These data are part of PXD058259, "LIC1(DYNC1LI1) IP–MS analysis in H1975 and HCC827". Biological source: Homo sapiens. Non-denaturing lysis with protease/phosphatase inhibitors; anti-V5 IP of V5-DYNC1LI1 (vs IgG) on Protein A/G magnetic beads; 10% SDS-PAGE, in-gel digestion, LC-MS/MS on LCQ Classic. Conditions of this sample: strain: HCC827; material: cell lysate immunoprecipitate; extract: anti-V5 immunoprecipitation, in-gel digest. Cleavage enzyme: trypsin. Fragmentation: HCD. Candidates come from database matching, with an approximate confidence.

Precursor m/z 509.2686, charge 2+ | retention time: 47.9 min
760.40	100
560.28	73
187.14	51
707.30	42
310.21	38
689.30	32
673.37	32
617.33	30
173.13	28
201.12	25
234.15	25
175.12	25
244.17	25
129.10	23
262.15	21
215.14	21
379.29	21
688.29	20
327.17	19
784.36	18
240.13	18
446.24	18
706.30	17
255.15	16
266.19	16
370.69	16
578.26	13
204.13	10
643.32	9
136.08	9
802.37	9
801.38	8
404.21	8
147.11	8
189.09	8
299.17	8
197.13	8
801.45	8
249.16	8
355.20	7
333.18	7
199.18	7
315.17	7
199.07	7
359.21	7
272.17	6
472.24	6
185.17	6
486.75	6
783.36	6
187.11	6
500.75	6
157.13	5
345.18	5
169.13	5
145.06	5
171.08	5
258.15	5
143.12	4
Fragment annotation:
  175.12 y1
  272.17 y2
  359.21 y3
  446.24 y4
  560.28 y5
  673.37 y6
  760.40 y7
  145.06 b2
  258.15 b3
  345.18 b4
  255.15 y2-NH3
  240.13 b3-H2O
  327.17 b4-H2O
  315.17 internal SLN
Peptide: GSISLNSSPR
Estimated probability: 0.99
Bond coverage: 8 of 9
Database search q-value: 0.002
Precursor neutral mass: 1016.523 Da
Order not fixed by the main ion series: G1-S2